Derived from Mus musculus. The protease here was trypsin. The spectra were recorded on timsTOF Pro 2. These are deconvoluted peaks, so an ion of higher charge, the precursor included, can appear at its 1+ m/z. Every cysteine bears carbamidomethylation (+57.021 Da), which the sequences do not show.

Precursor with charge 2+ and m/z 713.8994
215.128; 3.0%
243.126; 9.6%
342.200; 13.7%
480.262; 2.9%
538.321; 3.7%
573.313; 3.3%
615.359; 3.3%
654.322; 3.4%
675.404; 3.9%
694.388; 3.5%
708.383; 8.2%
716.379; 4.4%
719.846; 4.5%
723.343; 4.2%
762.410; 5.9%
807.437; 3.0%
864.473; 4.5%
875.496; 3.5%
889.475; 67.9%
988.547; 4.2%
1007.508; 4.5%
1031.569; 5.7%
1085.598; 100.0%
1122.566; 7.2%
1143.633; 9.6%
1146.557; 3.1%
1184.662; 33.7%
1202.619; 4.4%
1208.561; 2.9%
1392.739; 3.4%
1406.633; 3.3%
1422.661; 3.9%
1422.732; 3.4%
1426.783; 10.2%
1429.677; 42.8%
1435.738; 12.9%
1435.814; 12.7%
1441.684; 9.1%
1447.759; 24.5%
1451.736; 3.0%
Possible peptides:
- EIVPVPAEGVAAFK [fairly high, 90%]
Modifications: none | Calculated mass: 1425.7868 Da | Mass error: -1.8 ppm | Share of listed intensity explained: 51% | Backbone bonds with an ion: 4 of 13 | Protein's organism: Mus musculus | Precursor neutral mass: 1425.784 Da
Peaks accounted for: b3 342.200 | b5 538.321 | y9 889.475 | y10 988.547 | y11 1085.598 | y12 1184.662 | parent 1426.783